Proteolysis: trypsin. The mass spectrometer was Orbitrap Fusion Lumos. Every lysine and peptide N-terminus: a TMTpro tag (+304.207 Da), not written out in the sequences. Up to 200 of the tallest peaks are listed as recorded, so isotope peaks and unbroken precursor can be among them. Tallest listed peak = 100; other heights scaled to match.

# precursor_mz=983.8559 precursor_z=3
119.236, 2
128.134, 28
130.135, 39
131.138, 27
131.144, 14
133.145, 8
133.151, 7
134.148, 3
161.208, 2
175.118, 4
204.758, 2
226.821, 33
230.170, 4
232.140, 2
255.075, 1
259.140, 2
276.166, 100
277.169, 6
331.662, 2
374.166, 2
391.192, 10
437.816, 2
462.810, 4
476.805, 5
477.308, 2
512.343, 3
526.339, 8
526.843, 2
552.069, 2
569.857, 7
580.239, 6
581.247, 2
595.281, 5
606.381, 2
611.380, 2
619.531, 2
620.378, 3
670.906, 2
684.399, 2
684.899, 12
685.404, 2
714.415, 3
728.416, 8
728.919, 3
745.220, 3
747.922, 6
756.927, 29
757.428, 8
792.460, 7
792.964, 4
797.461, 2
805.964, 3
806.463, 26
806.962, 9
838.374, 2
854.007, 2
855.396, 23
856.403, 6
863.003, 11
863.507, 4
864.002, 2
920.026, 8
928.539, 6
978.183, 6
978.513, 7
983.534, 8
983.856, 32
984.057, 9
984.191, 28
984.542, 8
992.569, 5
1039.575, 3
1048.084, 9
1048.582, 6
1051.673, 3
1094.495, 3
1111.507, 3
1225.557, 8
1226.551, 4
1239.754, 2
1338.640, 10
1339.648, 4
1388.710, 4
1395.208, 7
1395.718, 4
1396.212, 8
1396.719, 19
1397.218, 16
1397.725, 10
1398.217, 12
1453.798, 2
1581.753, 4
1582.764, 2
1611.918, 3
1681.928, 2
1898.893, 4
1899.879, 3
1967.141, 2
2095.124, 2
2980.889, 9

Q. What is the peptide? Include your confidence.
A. GKGTVSTESGVLNQQPYGFN[Deamidated]TR
Certainty: 0.99

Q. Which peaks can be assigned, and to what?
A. 128.13 (reporter ion), 130.14 (reporter ion), 131.14 (reporter ion), 131.14 (reporter ion), 133.15 (reporter ion), 133.15 (reporter ion), 134.15 (reporter ion), 175.12 (y1), 259.14 (y2-NH3), 276.17 (y2), 277.17 (y2 isotope), 374.17 (y3-NH3), 391.19 (y3), 476.81 (b4++), 477.31 (b4++ isotope), 526.34 (b5++), 526.84 (b5++ isotope), 569.86 (b6++), 580.24 (PYGFN[Deamidated] internal), 581.25 (PYGFN[Deamidated] internal isotope), 595.28 (y5), 611.38 (b7-H2O++), 620.38 (b7++), 684.90 (b8++), 685.40 (b8++ isotope), 728.42 (b9++), 728.92 (b9++ isotope), 747.92 (b10-H2O++), 756.93 (b10++), 757.43 (b10++ isotope), 797.46 (b11-H2O++), 806.46 (b11++), 806.96 (b11++ isotope), 838.37 (y7-NH3), 855.40 (y7), 856.40 (y7 isotope), 863.00 (b12++), 863.51 (b12++ isotope), 864.00 (b12++ 2nd isotope), 920.03 (b13++), 978.18 (parent-NH3+++), 978.51 (parent-NH3+++ isotope), 983.86 (parent+++), 984.19 (parent+++ isotope), 1039.58 (b15-NH3++), 1048.08 (b15++), 1048.58 (b15++ isotope), 1051.67 (b5), 1094.50 (y9-NH3), 1111.51 (y9), 1225.56 (y10), 1226.55 (y10 isotope), 1239.75 (b7), 1338.64 (y11), 1339.65 (y11 isotope), 1581.75 (y14), 1582.76 (y14 isotope), 1611.92 (b11), 1898.89 (y17)

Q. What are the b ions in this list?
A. b4, b5, b6, b7, b8, b9, b10, b11, b12, b13 and b15.